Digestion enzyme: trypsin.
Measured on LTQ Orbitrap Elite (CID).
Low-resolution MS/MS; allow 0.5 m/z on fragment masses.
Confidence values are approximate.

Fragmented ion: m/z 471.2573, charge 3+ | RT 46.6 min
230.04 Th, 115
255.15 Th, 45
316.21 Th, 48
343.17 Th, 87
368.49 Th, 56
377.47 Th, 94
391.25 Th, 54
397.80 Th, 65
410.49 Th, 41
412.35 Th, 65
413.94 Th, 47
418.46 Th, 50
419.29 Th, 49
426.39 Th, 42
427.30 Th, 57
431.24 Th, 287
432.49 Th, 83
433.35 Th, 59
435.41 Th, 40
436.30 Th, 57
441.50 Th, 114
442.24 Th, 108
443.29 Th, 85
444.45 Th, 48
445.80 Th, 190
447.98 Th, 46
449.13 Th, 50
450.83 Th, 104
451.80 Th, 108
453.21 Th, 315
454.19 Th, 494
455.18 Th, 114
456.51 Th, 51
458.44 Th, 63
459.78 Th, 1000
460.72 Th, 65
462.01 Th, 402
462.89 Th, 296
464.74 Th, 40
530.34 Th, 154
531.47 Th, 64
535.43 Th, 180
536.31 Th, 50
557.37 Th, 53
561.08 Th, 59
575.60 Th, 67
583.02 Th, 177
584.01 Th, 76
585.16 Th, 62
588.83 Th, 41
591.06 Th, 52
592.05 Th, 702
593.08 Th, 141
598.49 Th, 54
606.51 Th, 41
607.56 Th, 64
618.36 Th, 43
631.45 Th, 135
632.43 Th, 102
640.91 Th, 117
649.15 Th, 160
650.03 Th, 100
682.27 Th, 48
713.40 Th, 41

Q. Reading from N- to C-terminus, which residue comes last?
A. Lysine, i.e. K.

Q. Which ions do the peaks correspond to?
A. b(2) at 230.04, y(6)(2+) at 316.21, b(3) at 343.17, b(6)(2+) at 391.25, y(7)(2+) at 397.80, y(4) at 431.24, b(4)-18 at 453.21, b(4)-17 at 454.19, b(4)-17 13C at 455.18, y(5) at 530.34, y(5) 13C at 531.47, y(9)(2+) at 535.43, y(10)(2+) at 592.05, b(5) at 618.36, y(6) at 631.45

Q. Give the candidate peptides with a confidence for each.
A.
1) NDIKFYTVNAVK (0.99)

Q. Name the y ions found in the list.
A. y4, y5, y6, y7, y9 and y10.

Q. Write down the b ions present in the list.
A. b2, b3, b5 and b6.